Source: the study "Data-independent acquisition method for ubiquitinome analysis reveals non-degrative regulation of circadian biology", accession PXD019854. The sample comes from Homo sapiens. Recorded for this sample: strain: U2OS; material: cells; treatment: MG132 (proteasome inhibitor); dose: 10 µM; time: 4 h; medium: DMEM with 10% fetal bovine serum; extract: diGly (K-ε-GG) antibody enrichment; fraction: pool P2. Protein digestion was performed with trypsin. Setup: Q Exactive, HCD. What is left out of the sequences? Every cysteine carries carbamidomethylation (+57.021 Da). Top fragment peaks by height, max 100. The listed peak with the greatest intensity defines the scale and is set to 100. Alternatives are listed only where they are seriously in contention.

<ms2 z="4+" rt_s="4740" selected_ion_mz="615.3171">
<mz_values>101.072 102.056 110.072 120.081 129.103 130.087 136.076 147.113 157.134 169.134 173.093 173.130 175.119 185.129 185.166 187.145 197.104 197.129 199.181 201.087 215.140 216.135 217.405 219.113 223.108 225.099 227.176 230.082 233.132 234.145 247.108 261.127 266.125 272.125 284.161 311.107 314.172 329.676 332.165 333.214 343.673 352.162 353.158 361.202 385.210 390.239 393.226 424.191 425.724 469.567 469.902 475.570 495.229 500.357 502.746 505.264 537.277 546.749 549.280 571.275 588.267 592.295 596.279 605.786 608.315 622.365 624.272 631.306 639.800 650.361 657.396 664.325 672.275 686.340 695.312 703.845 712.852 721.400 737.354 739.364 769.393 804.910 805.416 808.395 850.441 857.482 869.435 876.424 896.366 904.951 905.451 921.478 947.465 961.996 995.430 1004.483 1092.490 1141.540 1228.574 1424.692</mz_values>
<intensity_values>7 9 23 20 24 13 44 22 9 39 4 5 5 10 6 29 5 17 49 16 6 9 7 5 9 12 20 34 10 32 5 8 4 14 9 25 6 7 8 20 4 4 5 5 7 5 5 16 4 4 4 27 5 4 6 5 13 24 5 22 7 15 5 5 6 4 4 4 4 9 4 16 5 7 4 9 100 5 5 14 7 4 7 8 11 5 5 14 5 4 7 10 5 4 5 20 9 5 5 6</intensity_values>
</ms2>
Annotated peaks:
102.056,imm E
110.072,imm H
120.081,imm F
129.103,y1-H2O
130.087,y1-NH3
136.076,imm Y
147.113,y1
157.134,int. LA-CO
169.134,int. PV-CO
173.093,int. AE-CO
185.129,int. LA
197.104,int. SH-CO
197.129,int. PV
199.181,a2
201.087,int. AE
216.135,y2-H2O
225.099,int. SH
227.176,b2
233.132,int. M[+15.9949]L-CO
234.145,y2
261.127,int. M[+15.9949]L
266.125,int. HGA
272.125,int. AEA
284.161,int. PVS
311.107,int. YM[+15.9949]
314.172,int. LAE
332.165,int. M[+15.9949]LA
333.214,y3
353.158,int. SHGA
385.210,int. LAEA
390.239,b3
424.191,int. LYM[+15.9949]
475.570,y14^3
495.229,int. YM[+15.9949]LA
502.746,y10^2
505.264,y5
537.277,b4
549.280,int. PVSHGA
571.275,y11^2
592.295,y6
605.786,y12-H2O^2
622.365,a5
650.361,b5
657.396,b6-CH4SO
664.325,y13^2
703.845,y14-H2O^2
712.852,y14^2
721.400,b6
739.364,y7
769.393,y15^2
804.910,y16^2
805.416,y16^2 M+1
850.441,b7
857.482,b8-CH4SO
869.435,y17^2
876.424,y8
904.951,y18^2
905.451,y18^2 M+1
921.478,b8
947.465,y9
1004.483,y10
1141.540,y11
1228.574,y12
1424.692,y14
Best match: LLYM[+15.9949]LAEALPVSHGAHFSGDVSK
Estimated confidence: very strong
Next best: nothing close
Calculated mass: 2457.2362 Da
Protein's organism: Homo sapiens
Residues whose order the peaks leave open: G19-D20